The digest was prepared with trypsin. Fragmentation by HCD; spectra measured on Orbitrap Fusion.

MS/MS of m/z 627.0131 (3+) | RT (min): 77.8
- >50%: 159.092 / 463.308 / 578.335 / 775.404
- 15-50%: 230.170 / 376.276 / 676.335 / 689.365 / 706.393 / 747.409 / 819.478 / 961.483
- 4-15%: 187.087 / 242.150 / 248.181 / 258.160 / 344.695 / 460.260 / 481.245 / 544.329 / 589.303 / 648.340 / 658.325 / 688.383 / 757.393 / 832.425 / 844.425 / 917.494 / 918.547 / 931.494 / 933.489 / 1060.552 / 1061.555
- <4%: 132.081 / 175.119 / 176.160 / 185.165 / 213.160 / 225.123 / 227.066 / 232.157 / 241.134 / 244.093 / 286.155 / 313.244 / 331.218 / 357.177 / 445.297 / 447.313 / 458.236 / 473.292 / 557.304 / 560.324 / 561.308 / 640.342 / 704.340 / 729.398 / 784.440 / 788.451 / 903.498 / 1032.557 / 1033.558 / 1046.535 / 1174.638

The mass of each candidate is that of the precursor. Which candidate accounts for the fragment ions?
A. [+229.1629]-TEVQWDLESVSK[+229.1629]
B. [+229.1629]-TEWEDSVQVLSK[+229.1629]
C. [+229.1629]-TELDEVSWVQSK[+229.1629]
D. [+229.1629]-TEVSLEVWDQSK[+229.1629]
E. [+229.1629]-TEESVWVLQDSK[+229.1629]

E = [+229.1629]-TEESVWVLQDSK[+229.1629]. Tally of matched b and y ions: 5 for A, 5 for B, 6 for C, 6 for D and 14 for E.

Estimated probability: 0.99
Marked peaks: 376.276 y1 +K[+229.1629]; 463.308 y2 +S; 232.157 y2 2+; 578.335 y3 +D; 706.393 y4 +Q; 819.478 y5 +L; 918.547 y6 +V; 331.218 b1 +[+229.1629]-T; 460.260 b2 +E; 589.303 b3 +E; 676.335 b4 +S; 775.404 b5 +V; 961.483 b6 +W; 1060.552 b7 +V; 445.297 y2-H2O; 560.324 y3-H2O; 688.383 y4-H2O; 689.365 y4-NH3; 344.695 y4-H2O 2+; 658.325 b4-H2O; 757.393 b5-H2O; 561.308 a3; 648.340 a4; 747.409 a5; 933.489 a6; 1032.557 a7; 185.165 int. VL-CO; 213.160 int. VL; 242.150 int. LQ; 244.093 int. QD; 258.160 int. VW-CO; 286.155 int. VW; 357.177 int. LQD; 159.092 Imm-W; 230.170 tag ion; 1033.558 a7 M+1; 1061.555 b7 M+1